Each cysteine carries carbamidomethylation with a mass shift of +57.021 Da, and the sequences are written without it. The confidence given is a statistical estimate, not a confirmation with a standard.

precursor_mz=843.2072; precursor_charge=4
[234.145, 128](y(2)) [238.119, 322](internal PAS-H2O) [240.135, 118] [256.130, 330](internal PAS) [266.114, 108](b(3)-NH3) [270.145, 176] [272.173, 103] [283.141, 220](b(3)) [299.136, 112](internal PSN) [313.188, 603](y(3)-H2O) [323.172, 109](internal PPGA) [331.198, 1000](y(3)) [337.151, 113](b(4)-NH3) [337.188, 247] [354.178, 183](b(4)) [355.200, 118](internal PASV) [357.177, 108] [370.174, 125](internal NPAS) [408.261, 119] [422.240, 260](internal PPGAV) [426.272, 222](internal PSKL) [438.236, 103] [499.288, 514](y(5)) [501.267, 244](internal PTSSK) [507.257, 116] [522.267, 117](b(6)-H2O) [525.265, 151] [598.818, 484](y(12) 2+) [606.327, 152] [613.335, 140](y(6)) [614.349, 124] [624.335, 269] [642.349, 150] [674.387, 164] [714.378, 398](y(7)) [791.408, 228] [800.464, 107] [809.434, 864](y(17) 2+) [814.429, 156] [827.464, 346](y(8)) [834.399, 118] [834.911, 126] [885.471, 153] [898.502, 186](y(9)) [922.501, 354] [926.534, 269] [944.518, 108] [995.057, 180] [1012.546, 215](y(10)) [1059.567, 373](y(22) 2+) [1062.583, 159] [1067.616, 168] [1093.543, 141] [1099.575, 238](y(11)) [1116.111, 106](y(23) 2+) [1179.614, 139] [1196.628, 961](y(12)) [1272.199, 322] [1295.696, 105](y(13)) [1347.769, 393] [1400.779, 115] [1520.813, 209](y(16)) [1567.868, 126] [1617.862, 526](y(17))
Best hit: ANPASVSTVPSKLPTSSKPPGAVPSNALTNPAPSK
ID confidence: 0.99
Elemental formula: C147H245N41O49 | Monoisotopic mass: 3368.7940 Da | Error: +1.7 ppm | Explained intensity: 65% | Measured neutral mass: 3368.800 Da | Cleavage: one end was not made by the enzyme

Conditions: The sample was taken from Homo sapiens. Sample conditions: strain: HEK293; material: immunoprecipitated MAVS protein gel band; genotype: MAVS overexpression (plasmid transfection); time: 24 h after transfection; extract: MAVS immunoprecipitation, in-gel trypsin digest. Proteins were digested with trypsin. Spectra were recorded on Orbitrap Exploris 480 using HCD fragmentation.